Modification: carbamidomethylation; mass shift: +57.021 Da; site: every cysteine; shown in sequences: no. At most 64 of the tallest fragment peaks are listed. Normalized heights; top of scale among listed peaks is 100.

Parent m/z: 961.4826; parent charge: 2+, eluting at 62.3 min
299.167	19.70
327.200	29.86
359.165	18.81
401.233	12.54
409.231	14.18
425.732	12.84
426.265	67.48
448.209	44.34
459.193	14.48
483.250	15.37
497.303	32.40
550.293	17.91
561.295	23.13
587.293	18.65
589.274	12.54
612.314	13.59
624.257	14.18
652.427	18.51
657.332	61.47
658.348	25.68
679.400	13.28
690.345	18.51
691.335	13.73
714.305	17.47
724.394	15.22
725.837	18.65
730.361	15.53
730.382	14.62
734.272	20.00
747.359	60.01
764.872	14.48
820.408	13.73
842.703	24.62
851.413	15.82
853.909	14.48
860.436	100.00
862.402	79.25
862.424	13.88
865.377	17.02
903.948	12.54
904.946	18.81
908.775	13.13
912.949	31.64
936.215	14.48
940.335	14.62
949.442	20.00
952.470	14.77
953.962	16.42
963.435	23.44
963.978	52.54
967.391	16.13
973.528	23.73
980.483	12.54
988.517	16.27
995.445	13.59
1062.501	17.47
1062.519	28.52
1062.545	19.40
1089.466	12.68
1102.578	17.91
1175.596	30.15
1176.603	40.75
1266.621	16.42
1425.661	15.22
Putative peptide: VVQVACYEILGELSGER
Certainty: high, 99%
Mods: only the fixed ones
Calculated monoisotopic mass: 1920.9615 Da
Matched intensity: 46%
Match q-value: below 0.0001
Neutral mass: 1920.951 Da
Order not shown by the fragments: S14-R17
Peak labels: 448.209 (y4), 561.295 (y5), 690.345 (y6), 747.359 (y7), 860.436 (y8), 973.528 (y9), 1102.578 (y10), 1425.661 (y12), 862.424 (y15^2), 327.200 (b3), 426.265 (b4), 497.303 (b5), 657.332 (b6), 820.408 (b7), 949.442 (b8), 1062.519 (b9), 1175.596 (b10), 853.909 (y15-NH3^2), 952.470 (p-H2O^2), 299.167 (int. QVA), 1176.603 (b10 13C)

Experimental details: Recorded for this sample: organism: Macaca fascicularis; material: sperm. Cleavage enzyme: trypsin. Recorded on timsTOF Pro.